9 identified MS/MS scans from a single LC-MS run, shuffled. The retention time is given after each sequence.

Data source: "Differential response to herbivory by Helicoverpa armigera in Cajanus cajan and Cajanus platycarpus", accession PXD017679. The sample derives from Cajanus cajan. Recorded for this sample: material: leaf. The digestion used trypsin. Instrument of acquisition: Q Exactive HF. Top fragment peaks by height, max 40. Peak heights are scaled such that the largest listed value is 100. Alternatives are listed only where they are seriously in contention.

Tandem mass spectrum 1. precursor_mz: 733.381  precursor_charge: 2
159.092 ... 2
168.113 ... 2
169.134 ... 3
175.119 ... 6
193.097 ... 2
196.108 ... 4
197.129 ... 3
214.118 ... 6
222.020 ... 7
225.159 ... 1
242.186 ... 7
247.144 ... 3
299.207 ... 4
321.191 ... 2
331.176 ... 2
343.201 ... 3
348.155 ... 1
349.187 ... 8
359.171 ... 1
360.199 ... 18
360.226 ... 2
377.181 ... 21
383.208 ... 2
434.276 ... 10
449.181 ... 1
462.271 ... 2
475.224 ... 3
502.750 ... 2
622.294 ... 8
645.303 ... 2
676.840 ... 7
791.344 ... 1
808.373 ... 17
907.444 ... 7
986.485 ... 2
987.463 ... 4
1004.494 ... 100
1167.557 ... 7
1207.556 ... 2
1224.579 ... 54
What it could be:
1) IKGYPVWFDANR: confident, 99%
Marked peaks:
mz,ion
159.092,imm W
169.134,PV-CO internal
175.119,y1
197.129,PV internal
225.159,b2-NH3
242.186,b2
299.207,b3
349.187,KGY internal
360.199,y3
383.208,PVW internal
434.276,a4
449.181,WFD internal
462.271,b4
475.224,y4
502.750,y8^2
622.294,y5
645.303,PVWFD internal
676.840,y11^2
791.344,y6-NH3
808.373,y6
907.444,y7
986.485,y8-H2O
987.463,y8-NH3
1004.494,y8
1167.557,y9
1207.556,y10-NH3
1224.579,y10
RT: 70.1 min

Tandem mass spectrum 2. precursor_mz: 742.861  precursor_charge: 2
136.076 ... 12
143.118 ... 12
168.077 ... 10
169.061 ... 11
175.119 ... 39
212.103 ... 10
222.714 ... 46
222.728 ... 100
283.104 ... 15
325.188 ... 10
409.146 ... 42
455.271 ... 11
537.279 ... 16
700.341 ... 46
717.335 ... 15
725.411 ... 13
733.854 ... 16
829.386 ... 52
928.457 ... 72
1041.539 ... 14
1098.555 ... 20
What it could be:
1) QGNSGIVEYAYQR: confident, 99%
Marked peaks:
mz,ion
136.076,imm Y
168.077,b2-H2O
169.061,b2-NH3
175.119,y1
283.104,b3-NH3
537.279,y4
700.341,y5
733.854,p-H2O^2
829.386,y6
928.457,y7
1041.539,y8
1098.555,y9
RT: 53.0 min

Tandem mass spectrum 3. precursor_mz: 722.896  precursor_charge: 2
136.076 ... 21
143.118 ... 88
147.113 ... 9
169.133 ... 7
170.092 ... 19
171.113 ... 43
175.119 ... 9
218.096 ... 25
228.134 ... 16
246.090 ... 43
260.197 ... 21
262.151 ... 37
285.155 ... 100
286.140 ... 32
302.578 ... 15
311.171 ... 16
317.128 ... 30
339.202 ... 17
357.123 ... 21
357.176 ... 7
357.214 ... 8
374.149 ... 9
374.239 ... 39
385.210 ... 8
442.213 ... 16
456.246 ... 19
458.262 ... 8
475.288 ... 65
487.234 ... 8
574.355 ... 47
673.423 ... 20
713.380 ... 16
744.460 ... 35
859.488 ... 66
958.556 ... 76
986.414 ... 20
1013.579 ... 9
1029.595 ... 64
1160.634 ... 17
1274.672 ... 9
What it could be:
1) GINMAVDAVVTNLK: confident, 99%
Marked peaks:
mz,ion
143.118,a2
147.113,y1
171.113,b2
218.096,NM-CO internal
228.134,IN internal
246.090,NM internal
260.197,y2
285.155,b3
286.140,AVD internal
317.128,NMA internal
357.176,AVDA internal
357.214,y3-NH3
374.239,y3
385.210,VDAV internal
458.262,y4-NH3
475.288,y4
487.234,b5
574.355,y5
673.423,y6
744.460,y7
859.488,y8
958.556,y9
1029.595,y10
1160.634,y11
1274.672,y12
RT: 88.0 min

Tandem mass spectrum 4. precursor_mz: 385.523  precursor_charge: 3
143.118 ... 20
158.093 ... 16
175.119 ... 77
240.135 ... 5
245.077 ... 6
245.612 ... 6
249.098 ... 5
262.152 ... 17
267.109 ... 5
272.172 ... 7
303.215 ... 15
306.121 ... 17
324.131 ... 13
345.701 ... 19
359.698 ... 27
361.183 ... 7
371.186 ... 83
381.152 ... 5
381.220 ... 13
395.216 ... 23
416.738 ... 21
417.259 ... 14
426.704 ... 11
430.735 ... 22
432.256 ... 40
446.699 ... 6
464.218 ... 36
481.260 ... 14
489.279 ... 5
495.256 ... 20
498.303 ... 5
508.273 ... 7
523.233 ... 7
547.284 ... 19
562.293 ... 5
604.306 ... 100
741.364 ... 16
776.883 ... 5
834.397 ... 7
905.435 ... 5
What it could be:
1) GGLGEHGDAVSR: confident, 99%
Marked peaks:
mz,ion
158.093,y1-NH3
175.119,y1
249.098,EH-H2O internal
262.152,y2
267.109,EH internal
306.121,GEH-H2O internal
324.131,GEH internal
371.186,y7^2
381.152,GEHG internal
426.704,y8-H2O^2
432.256,y4
464.218,y9^2
547.284,y5
604.306,y6
741.364,y7
Probable co-eluting peptide: IFKDEASEEKGER, charge 4, m/z 385.19; its peaks: y3 361.183, y4 489.279, y7 834.397, y8 905.435
RT: 23.1 min

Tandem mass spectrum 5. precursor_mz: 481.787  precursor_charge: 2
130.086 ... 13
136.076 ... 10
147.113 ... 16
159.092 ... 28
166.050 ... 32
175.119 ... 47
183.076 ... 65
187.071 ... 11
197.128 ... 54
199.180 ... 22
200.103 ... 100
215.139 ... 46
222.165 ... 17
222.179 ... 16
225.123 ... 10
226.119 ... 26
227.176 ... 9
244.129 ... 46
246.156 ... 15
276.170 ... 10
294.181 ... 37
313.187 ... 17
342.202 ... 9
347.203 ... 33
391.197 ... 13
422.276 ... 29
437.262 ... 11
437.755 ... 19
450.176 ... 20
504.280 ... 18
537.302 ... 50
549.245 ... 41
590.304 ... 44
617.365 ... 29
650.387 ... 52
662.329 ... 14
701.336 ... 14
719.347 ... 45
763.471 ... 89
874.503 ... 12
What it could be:
1) AQLIDKFK: confident, 99%
Marked peaks:
mz,ion
130.086,y1-NH3
147.113,y1
183.076,b2-NH3
199.180,LI-CO internal
200.103,b2
227.176,LI internal
244.129,DK internal
276.170,y2-H2O
294.181,y2
313.187,b3
342.202,LID internal
391.197,DKF internal
422.276,y3
437.262,y7-H2O^2
437.755,y7-NH3^2
504.280,IDKF internal
537.302,y4
650.387,y5
763.471,y6
874.503,y7-NH3
RT: 45.3 min

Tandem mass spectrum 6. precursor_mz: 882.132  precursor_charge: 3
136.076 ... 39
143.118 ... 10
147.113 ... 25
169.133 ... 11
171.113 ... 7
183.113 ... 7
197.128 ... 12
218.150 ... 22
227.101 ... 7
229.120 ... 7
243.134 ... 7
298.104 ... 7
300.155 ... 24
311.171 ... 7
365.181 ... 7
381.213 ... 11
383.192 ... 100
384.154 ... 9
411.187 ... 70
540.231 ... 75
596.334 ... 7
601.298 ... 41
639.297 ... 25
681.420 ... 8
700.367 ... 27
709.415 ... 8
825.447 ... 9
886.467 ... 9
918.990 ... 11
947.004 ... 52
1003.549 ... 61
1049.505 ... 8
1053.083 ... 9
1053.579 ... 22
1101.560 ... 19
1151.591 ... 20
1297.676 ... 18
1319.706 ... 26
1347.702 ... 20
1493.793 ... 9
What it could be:
1) [Gln->pyro-Glu]-QEGLEVLGWRPVPVNTSVVGYYAK: confident, 99%
Marked peaks:
mz,ion
136.076,imm Y
143.118,GL-CO internal
147.113,y1
169.133,PV-CO internal
171.113,GL internal
197.128,PV internal
218.150,y2
229.120,EV internal
243.134,LE internal
298.104,b3
300.155,EGL internal
311.171,PVN internal
381.213,y3
383.192,a4
384.154,GYY internal
411.187,b4
540.231,b5
601.298,y5
639.297,b6
700.367,y6
825.447,y15^2
886.467,y8
947.004,y17^2
1003.549,y18^2
1053.083,y19^2
1053.579,y19^2 13C
1101.560,y10
1151.591,b10
1297.676,y12
1319.706,a12
1347.702,b12
1493.793,y14
RT: 109.3 min

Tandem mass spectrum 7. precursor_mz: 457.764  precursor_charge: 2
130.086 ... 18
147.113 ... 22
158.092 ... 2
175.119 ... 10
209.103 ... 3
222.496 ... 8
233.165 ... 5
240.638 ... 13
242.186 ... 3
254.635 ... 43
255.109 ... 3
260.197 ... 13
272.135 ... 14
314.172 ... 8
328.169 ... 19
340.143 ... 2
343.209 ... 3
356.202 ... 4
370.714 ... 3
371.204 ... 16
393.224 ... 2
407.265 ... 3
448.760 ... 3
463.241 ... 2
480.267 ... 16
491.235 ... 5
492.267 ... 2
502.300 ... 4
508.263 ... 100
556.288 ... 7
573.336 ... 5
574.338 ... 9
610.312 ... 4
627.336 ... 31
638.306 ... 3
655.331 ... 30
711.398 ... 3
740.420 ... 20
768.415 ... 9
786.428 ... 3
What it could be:
1) RDVHFLK: confident, 98%
Marked peaks:
mz,ion
130.086,y1-NH3
147.113,y1
242.186,y2-H2O
254.635,b4^2
255.109,b2-NH3
260.197,y2
272.135,b2
328.169,b5^2
343.209,a3
371.204,b3
407.265,y3
448.760,p-H2O^2
480.267,a4
491.235,b4-NH3
508.263,b4
627.336,a5
638.306,b5-NH3
655.331,b5
740.420,a6
768.415,b6
RT: 30.1 min

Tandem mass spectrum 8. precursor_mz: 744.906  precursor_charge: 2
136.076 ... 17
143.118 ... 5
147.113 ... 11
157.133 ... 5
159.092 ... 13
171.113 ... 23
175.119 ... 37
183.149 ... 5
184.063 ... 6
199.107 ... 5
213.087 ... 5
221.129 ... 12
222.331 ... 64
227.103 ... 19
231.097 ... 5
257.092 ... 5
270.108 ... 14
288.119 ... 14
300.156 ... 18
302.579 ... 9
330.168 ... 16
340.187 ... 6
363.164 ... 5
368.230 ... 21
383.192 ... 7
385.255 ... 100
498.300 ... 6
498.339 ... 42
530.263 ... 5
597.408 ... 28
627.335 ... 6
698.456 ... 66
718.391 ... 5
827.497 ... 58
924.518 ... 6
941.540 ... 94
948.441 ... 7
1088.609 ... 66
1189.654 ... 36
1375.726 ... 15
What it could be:
1) LGETFNETVIPLR: confident, 99%
Marked peaks:
mz,ion
143.118,a2
171.113,b2
175.119,y1
213.087,ET-H2O internal
231.097,ET internal
270.108,GET-H2O internal
288.119,GET internal
300.156,b3
330.168,ETV internal
363.164,TFN internal
368.230,y3-NH3
383.192,b4-H2O
385.255,y3
498.339,y4
530.263,b5-H2O
597.408,y5
698.456,y6
827.497,y7
924.518,y8-NH3
941.540,y8
1088.609,y9
1189.654,y10
1375.726,y12
RT: 82.3 min

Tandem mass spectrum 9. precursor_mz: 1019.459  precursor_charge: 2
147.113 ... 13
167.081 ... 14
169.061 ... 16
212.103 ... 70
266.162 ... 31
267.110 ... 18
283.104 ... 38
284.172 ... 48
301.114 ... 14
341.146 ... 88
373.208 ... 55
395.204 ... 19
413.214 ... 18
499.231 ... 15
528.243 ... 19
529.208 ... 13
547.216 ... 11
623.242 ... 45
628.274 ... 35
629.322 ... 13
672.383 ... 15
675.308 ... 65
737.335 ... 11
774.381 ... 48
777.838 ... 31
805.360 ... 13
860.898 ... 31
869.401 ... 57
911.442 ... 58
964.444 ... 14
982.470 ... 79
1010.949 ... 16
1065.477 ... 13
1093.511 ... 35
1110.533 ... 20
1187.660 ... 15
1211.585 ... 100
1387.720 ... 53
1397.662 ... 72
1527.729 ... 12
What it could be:
1) EGNPNEWTQAHVFDEHK: confident, 99%
Marked peaks:
mz,ion
147.113,y1
169.061,b2-H2O
212.103,NP internal
266.162,y2-H2O
267.110,EH internal
283.104,b3-H2O
284.172,y2
301.114,b3
341.146,PNE internal
395.204,y3-H2O
413.214,y3
499.231,HVFD internal
528.243,y4
529.208,FDEH internal
623.242,b6-H2O
628.274,PNEWT internal
675.308,y5
774.381,y6
860.898,y14-NH3^2
869.401,y14^2
911.442,y7
982.470,y8
1010.949,p-NH3^2
1093.511,y9-NH3
1110.533,y9
1211.585,y10
1397.662,y11
RT: 53.2 min